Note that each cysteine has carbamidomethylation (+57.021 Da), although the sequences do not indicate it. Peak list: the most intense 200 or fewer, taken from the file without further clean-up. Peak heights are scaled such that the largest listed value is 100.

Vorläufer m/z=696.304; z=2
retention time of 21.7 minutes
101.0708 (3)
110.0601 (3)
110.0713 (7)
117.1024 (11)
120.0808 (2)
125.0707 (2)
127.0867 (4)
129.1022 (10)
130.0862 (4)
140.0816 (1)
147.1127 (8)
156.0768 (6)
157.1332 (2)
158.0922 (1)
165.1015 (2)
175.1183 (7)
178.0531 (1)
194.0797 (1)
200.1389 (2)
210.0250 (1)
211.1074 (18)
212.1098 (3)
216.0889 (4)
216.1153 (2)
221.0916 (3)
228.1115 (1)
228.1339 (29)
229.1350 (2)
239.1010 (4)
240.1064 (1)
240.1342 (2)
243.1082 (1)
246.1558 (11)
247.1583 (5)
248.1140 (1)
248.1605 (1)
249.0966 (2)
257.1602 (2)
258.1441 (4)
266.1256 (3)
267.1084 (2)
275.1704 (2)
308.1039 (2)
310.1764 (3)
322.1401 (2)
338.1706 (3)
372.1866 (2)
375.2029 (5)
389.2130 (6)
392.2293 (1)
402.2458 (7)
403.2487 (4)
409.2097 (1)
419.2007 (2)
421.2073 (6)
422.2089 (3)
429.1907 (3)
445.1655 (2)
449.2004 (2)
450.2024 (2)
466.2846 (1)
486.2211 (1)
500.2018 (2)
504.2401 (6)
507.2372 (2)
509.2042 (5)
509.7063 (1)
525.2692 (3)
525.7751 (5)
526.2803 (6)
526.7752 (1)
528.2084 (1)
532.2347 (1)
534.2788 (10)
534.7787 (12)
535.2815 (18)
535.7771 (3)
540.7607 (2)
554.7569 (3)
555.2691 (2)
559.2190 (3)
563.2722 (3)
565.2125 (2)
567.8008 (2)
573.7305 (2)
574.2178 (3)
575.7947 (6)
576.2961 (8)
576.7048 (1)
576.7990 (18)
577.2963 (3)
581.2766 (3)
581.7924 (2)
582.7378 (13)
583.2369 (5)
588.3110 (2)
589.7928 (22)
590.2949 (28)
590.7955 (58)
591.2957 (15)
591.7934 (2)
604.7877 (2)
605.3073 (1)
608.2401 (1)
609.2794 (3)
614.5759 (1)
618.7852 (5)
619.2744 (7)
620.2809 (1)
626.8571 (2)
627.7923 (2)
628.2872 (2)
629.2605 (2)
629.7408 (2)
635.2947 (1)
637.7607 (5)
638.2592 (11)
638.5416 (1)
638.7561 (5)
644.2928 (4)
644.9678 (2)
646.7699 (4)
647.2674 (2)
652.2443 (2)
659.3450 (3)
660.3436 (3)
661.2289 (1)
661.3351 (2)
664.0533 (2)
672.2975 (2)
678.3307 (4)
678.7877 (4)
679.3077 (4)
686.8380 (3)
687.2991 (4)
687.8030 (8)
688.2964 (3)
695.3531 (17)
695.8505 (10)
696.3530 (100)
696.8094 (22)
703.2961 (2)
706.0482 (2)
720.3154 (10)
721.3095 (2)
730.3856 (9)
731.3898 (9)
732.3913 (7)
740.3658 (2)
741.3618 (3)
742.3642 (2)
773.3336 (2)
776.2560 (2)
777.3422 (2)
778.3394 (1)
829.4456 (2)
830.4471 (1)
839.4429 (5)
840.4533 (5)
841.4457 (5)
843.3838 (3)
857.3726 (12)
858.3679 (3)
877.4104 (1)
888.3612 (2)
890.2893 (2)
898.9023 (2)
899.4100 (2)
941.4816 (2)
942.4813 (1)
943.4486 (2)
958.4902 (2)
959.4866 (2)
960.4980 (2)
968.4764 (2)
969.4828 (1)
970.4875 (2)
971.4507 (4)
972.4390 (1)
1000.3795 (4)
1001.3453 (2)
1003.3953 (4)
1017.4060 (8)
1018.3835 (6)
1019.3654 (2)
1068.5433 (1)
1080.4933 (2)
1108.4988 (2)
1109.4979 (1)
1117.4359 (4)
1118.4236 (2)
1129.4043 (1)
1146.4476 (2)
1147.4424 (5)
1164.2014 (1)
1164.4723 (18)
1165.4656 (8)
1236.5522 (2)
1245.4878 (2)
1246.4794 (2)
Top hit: VQFCHTDDNQK (0.99)
Formula: C57H86N18O21S
Calculated mass: 1390.5936 Da
Explained intensity: 28%
Bond coverage: 10 of 10
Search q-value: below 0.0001
Source protein: Desmocollin-2 (Dsc2, P55292)
Position in protein: 839-849
Protein's organism: Mus musculus
Measured neutral mass: 1390.593 Da
Order not fixed by the main ion series: none
Fragment assignments: 147.1127 y1; 275.1704 y2; 389.2130 y3; 504.2401 y4; 619.2744 y5; 720.3154 y6; 857.3726 y7; 429.1907 y7²⁺; 1017.4060 y8; 509.2042 y8²⁺; 1164.4723 y9; 582.7378 y9²⁺; 646.7699 y10²⁺; 228.1339 b2; 375.2029 b3; 672.2975 b5; 773.3336 b6; 888.3612 b7; 1003.3953 b8; 1117.4359 b9; 559.2190 b9²⁺; 1245.4878 b10; 129.1022 y1-H2O; 130.0862 y1-NH3; 257.1602 y2-H2O; 258.1441 y2-NH3; 372.1866 y3-NH3; 703.2961 y6-NH3; 1000.3795 y8-NH3; 500.2018 y8-H2O²⁺; 1147.4424 y9-NH3; 573.7305 y9-H2O²⁺; 637.7607 y10-H2O²⁺; 638.2592 y10-NH3²⁺; 211.1074 b2-NH3; 200.1389 a2; 644.2928 a5; 687.2991 prec-H2O²⁺; 445.1655 internal FCH; 101.0708 imm Q; 110.0713 imm H; 120.0808 imm F; 212.1098 b2-NH3+i; 229.1350 b2+i; 509.7063 y8²⁺+i; 583.2369 y9²⁺+i; 620.2809 y5+i; 638.7561 y10-NH3²⁺+i; 647.2674 y10²⁺+i; 1165.4656 y9+i

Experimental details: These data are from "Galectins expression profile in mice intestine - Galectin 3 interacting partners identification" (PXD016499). The biological source of the sample is Mus musculus. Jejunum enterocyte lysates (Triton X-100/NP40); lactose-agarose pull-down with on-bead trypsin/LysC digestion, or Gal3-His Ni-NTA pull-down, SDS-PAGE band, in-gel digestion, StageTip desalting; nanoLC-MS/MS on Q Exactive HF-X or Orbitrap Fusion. Sample details: strain: C57BL/6; material: jejunum enterocytes. The protein sample was treated with trypsin for digestion. Method used for fragmentation: HCD.